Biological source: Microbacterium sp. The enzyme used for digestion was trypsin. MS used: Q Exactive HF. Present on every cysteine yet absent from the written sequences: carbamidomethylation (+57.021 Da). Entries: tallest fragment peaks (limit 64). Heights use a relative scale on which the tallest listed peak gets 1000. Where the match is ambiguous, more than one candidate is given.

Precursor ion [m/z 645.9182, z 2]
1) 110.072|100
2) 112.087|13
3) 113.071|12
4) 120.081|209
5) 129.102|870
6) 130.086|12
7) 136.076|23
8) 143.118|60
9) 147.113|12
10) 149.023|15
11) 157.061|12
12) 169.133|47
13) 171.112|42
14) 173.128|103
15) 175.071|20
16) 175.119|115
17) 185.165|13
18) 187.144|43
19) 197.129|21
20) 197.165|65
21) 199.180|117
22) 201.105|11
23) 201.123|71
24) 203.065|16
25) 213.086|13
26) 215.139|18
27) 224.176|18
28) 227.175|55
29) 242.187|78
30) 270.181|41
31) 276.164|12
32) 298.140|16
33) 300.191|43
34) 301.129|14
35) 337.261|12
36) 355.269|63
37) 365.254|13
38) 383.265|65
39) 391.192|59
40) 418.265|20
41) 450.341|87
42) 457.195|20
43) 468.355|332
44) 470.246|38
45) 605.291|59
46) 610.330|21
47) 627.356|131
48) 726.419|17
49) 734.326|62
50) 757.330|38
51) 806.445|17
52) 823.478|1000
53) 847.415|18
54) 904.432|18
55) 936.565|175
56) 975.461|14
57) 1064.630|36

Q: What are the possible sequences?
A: LLKLPVPVQQR (high)

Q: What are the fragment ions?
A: y7 = 823.478; b4 = 468.355; y8 = 936.565; y5 = 627.356; a2 = 199.180; y1 = 175.119; b4-H2O = 450.341; int. LK = 242.187; b3 = 355.269; b2 = 227.175; int. PV-CO = 169.133; int. PV = 197.129; y5-NH3 = 610.330; y6 = 726.419; y7-NH3 = 806.445; Imm-R-NH3 = 112.087; b3-H2O = 337.261
Probable co-eluting peptide: YHPTEEPSFIEVDSER (3+), giving b2 = 301.129; y3 = 391.192; y5 = 605.291; y6 = 734.326; y7 = 847.415